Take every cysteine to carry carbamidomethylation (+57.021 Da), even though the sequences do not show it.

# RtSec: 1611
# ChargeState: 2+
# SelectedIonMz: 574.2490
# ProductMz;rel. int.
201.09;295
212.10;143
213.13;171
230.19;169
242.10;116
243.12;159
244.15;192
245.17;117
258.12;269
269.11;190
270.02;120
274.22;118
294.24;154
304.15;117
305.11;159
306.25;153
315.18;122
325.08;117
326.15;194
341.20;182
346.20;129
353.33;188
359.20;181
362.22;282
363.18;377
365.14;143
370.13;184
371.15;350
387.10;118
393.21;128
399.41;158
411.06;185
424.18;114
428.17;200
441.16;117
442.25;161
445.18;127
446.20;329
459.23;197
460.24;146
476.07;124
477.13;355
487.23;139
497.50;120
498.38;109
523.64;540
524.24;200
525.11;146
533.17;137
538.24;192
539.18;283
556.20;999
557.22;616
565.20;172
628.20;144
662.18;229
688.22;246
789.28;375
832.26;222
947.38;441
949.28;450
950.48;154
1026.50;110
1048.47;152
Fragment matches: y2 +FK = 294.24, y3 +A = 365.14, y5 +YC = 688.22, y6 +T = 789.28, y7 +C = 949.28, y8^2 +P = 523.64, b3 +TPC = 359.20, b3-H2O = 341.20, precursor-H2O^2 = 565.20, y7 iso1 = 950.48
Candidates, best first:
- TPCTYCAFK: 0.99
Formula: C50H74N12O15S2
Intensity explained: 19%
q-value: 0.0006
Protein: ATP-dependent helicase/deoxyribonuclease subunit B (addB, P23477)
Location: 1119-1127
Species: Bacillus subtilis

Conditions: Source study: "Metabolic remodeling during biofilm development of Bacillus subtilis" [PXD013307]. The sample comes from Bacillus subtilis subsp. subtilis NCIB 3610 = ATCC 6051 = DSM 10. Sample details: strain: NCIB 3610; material: pellicle biofilm cells; time: 28 h. Enzyme used for proteolysis: trypsin. Fragmentation used: HCD. Expect fragment mass errors of up to 0.5 m/z.